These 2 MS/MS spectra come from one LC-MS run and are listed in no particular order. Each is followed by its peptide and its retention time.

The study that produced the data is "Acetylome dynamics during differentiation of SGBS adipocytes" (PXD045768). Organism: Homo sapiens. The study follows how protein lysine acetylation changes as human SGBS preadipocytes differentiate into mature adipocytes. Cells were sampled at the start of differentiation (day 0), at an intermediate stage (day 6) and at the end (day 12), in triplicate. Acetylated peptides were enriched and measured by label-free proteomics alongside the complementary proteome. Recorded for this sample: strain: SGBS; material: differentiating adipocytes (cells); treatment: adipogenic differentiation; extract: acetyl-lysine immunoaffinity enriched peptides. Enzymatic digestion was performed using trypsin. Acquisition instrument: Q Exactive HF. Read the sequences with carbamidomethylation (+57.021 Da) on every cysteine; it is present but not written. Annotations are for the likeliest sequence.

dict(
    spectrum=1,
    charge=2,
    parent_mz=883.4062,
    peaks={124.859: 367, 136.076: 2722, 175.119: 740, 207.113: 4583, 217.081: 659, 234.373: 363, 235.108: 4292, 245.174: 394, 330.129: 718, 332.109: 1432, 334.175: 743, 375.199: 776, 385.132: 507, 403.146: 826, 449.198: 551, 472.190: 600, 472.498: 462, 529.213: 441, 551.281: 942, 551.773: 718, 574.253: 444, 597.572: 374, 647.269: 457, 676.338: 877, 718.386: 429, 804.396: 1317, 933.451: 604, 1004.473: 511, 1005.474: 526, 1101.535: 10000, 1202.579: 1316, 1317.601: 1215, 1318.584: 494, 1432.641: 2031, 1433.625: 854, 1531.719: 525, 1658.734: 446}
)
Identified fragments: 175.119 = y1 +R, 375.199 = y3 +AE, 676.338 = y5 +MK(ac), 804.396 = y6 +Q, 933.451 = y7 +E, 1004.473 = y8 +A, 1101.535 = y9 +P, 551.281 = y9²⁺, 1202.579 = y10 +T, 1317.601 = y11 +D, 1432.641 = y12 +D, 1531.719 = y13 +V, 235.108 = b2 +AY, 334.175 = b3 +V, 449.198 = b4 +D, 647.269 = b6-H2O, 207.113 = a2, 217.081 = int. DT, 330.129 = int. VDD, 332.109 = int. DDT, 136.076 = immonium Y, 1005.474 = y8 13C
Best match: AYVDDTPAEQMK(ac)AER, probability 99%
RT (min): 49.8

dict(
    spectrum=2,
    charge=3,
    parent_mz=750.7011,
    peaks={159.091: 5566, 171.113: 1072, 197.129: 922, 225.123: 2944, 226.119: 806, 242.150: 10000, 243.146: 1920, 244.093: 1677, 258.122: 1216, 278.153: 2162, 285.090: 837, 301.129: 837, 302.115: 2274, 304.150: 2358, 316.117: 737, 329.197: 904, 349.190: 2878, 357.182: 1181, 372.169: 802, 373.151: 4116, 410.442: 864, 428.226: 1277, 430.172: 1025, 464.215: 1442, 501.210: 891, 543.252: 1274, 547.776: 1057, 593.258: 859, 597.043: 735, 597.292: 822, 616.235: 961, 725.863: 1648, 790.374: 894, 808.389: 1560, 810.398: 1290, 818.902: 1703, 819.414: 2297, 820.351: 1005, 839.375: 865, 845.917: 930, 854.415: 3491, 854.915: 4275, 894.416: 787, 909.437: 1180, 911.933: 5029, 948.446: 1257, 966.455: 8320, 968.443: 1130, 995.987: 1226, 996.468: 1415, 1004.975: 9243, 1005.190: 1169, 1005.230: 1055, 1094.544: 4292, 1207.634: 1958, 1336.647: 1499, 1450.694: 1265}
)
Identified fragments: 278.153 = y2 +MK, 349.190 = y3 +A, 464.215 = y4 +D, 593.258 = y5 +E, 808.389 = y7 +SK, 909.437 = y8 +T, 966.455 = y9 +G, 1094.544 = y10 +K, 547.776 = y10²⁺, 1207.634 = y11 +L, 725.863 = y13²⁺ +NE, 818.902 = y14²⁺ +W, 854.415 = y15²⁺ +A, 911.933 = y16²⁺ +D, 1004.975 = y17²⁺ +W, 242.150 = b2 +AK(ac), 428.226 = b3 +W, 543.252 = b4 +D, 790.374 = y7-H2O, 948.446 = y9-H2O, 810.398 = y14-NH3²⁺, 845.917 = y15-NH3²⁺, 996.468 = y17-NH3²⁺, 225.123 = b2-NH3, 244.093 = int. NE, 258.122 = int. AW, 301.129 = int. WN, 302.115 = int. WD, 373.151 = int. WDA, 430.172 = int. WNE, 501.210 = int. AWNE, 159.091 = immonium W, 854.915 = y15²⁺ 13C
Best match: AK(ac)WDAWNELKGTSKEDAMK, probability 98%
RT (min): 58.3